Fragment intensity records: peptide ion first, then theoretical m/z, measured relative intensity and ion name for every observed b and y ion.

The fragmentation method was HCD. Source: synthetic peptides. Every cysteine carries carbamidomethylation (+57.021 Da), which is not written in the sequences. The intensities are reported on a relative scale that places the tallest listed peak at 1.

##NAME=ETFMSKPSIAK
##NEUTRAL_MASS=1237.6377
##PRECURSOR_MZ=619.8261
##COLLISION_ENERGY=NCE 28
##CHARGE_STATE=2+
Mass      int       ion
147.113   0.33      y1
218.150   0.33      y2
231.098   0.22      b2
331.234   0.03      y3
365.727   0.04      y7^2+
378.166   0.23      b3
418.266   0.05      y4
431.247   0.14      y8^2+
504.781   0.75      y9^2+
509.206   0.05      b4
515.319   0.66      y5
555.305   0.34      y10^2+
643.414   0.28      y6
730.446   1.00      y7
861.486   0.74      y8
1008.555  0.52      y9
1021.502  0.09      b9
1092.539  0.11      b10
$$$$

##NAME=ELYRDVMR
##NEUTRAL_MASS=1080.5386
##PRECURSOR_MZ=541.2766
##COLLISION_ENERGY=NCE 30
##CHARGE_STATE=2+
Mass      int       ion
175.119   0.97      y1
243.134   0.17      b2
306.159   0.16      y2
338.682   0.04      y5^2+
405.228   1.00      y3
420.213   0.10      y6^2+
476.755   0.83      y7^2+
520.255   0.50      y4
562.298   0.10      b4
677.325   0.80      b5
776.394   0.23      b6
839.419   0.02      y6
907.434   0.54      b7
$$$$

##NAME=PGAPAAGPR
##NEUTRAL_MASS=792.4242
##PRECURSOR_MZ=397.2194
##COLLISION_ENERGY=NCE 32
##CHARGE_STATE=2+
Mass      int       ion
155.081   0.64      b2
175.119   0.04      y1
226.119   0.34      b3
272.172   0.02      y2
284.664   0.26      y6^2+
320.182   0.01      y7^2+
323.171   0.02      b4
329.193   0.05      y3
394.208   0.01      b5
400.230   0.14      y4
471.267   0.22      y5
568.320   1.00      y6
639.357   0.18      y7
696.379   0.74      y8
$$$$

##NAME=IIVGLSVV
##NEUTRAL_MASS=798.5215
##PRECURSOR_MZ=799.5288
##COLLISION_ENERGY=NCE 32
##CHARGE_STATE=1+
Mass      int       ion
217.155   0.10      y2
227.175   0.66      b2
304.187   0.07      y3
326.244   0.15      b3
383.265   1.00      b4
496.349   0.24      b5
573.361   0.09      y6
583.381   0.18      b6
682.450   0.04      b7
$$$$

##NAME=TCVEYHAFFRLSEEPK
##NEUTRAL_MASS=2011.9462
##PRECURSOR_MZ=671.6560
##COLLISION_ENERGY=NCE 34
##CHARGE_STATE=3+
Mass      int       ion
147.113   0.34      y1
244.166   1.00      y2
262.086   0.63      b2
361.154   0.11      b3
490.197   0.08      b4
502.251   0.04      y4
576.806   0.06      y9^2+
612.325   0.09      y10^2+
680.854   0.35      y11^2+
702.367   0.07      y6
712.843   0.03      b11^2+
762.386   0.31      y12^2+
820.880   0.07      b13^2+
826.907   0.46      y13^2+
858.468   0.06      y7
876.441   0.55      y14^2+
885.401   0.09      b14^2+
956.457   0.13      y15^2+
1005.536  0.06      y8
1152.605  0.19      y9
1223.642  0.29      y10
1360.701  0.03      y11
$$$$

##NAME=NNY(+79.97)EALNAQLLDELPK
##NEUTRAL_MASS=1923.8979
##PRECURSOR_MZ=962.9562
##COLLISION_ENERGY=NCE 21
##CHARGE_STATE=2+
Mass      int       ion
229.093   0.07      b2
244.166   0.79      y2
357.250   0.27      y3
472.123   0.26      b3
486.292   0.08      y4
601.165   0.38      b4
601.319   0.44      y5
672.203   0.36      b5
714.403   0.38      y6
785.287   0.60      b6
827.487   0.33      y7
848.913   0.18      y14^2+
899.329   0.37      b7
905.935   0.09      y15^2+
955.546   0.46      y8
970.367   0.28      b8
1026.583  0.56      y9
1098.425  0.06      b9
1140.626  1.00      y10
1211.509  0.08      b10
1253.710  0.33      y11
1324.747  0.28      y12
1453.790  0.24      y13
1568.663  0.08      b13
1681.747  0.29      b14
1696.819  0.06      y14
$$$$

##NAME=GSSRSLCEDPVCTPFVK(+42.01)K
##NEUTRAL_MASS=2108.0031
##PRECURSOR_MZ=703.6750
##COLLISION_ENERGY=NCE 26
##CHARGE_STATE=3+
Mass      int       ion
147.113   0.08      y1
317.218   0.15      y2
330.708   0.12      y5^2+
381.231   0.03      y6^2+
416.287   0.03      y3
461.247   0.12      y7^2+
496.709   0.28      b9^2+
545.235   0.32      b10^2+
559.307   0.57      y9^2+
588.310   0.11      b6
594.769   0.17      b11^2+
616.821   0.03      y10^2+
660.408   0.62      y5
674.785   0.05      b12^2+
725.308   0.04      b13^2+
748.341   0.04      b7
761.456   0.26      y6
877.383   0.16      b8
921.486   1.00      y7
992.410   0.84      b9
1020.555  0.10      y8
1117.607  0.25      y9
1188.531  0.24      b11
$$$$

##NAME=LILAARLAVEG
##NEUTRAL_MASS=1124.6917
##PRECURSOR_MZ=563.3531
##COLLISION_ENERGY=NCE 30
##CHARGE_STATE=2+
Mass      int       ion
205.082   0.08      y2
227.175   0.52      b2
304.150   0.05      y3
340.259   0.07      b3
376.263   0.02      b7^2+
411.297   0.02      b4
411.782   0.02      b8^2+
450.269   0.02      y9^2+
506.811   0.02      y10^2+
638.435   0.02      b6
644.373   0.04      y6
715.410   0.16      y7
751.519   0.02      b7
786.447   0.36      y8
822.556   0.17      b8
899.531   1.00      y9
921.624   0.22      b9
1012.615  0.04      y10
$$$$

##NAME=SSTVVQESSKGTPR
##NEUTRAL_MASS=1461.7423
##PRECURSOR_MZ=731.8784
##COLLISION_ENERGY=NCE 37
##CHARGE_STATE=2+
Mass      int       ion
175.071   0.05      b2
175.119   0.07      y1
272.172   0.18      y2
276.119   0.28      b3
366.704   0.01      y7^2+
373.219   0.04      y3
375.187   0.25      b4
430.241   0.20      y4
474.256   0.06      b5
495.254   0.07      y9^2+
544.788   0.17      y10^2+
558.336   0.10      y5
594.323   0.06      y11^2+
644.846   0.03      y12^2+
645.368   0.17      y6
688.362   0.04      y13^2+
731.357   0.02      b7
732.400   0.58      y7
861.442   0.57      y8
989.501   1.00      y9
1088.569  0.88      y10
1187.638  0.14      y11
1288.686  0.03      y12
$$$$

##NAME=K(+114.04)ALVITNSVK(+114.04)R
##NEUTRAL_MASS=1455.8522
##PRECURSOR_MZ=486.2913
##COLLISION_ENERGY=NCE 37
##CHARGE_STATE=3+
Mass      int       ion
175.119   0.44      y1
314.182   0.22      b2
417.257   0.49      y2
427.266   0.73      b3
516.325   0.36      y3
526.335   1.00      b4
603.357   0.95      y4
639.419   0.37      b5
717.400   0.77      y5
818.448   0.60      y6
931.532   0.16      y7
$$$$

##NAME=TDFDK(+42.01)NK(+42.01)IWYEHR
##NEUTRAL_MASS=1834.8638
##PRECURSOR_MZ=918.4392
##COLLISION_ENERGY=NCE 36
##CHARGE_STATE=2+
Mass      int       ion
175.119   0.50      y1
217.082   0.27      b2
312.178   0.78      y2
364.150   0.05      b3
382.167   0.02      b6^2+
441.220   0.25      y3
479.177   0.07      b4
604.284   0.44      y4
649.283   0.09      b5
763.326   0.04      b6
790.363   1.00      y5
903.447   0.48      y6
933.431   0.07      b7
1073.553  0.31      y7
1187.596  0.44      y8
1357.701  0.11      y9
1472.728  0.12      y10
$$$$

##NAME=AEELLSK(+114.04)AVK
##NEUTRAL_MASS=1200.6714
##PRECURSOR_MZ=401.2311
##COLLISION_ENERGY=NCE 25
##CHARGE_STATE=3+
Mass      int       ion
147.113   0.38      y1
159.113   0.01      y3^2+
201.087   0.62      b2
246.181   0.17      y2
280.182   0.04      y4^2+
317.218   0.26      y3
323.698   0.12      y5^2+
330.130   0.36      b3
380.240   0.23      y6^2+
436.782   0.12      y7^2+
443.214   0.20      b4
501.303   0.06      y8^2+
556.298   0.06      b5
559.356   0.24      y4
565.824   0.03      y9^2+
643.330   0.01      b6
646.388   1.00      y5
759.472   0.54      y6
872.556   0.09      y7
956.505   0.01      b8
$$$$

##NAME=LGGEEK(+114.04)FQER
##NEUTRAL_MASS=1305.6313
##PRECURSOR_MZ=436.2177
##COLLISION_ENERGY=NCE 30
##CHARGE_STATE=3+
Mass      int       ion
171.113   0.15      b2
175.119   0.21      y1
228.134   0.05      b3
290.148   0.02      y4^2+
304.162   0.27      y2
357.177   0.04      b4
411.217   0.06      y5^2+
432.220   0.53      y3
438.217   0.12      b7^2+
475.738   0.06      y6^2+
486.219   0.04      b5
540.259   0.63      y7^2+
568.770   0.39      y8^2+
579.289   1.00      y4
597.281   0.34      y9^2+
728.357   0.03      b6
821.426   0.25      y5
875.426   0.02      b7
950.469   0.16      y6
1079.512  0.02      y7
$$$$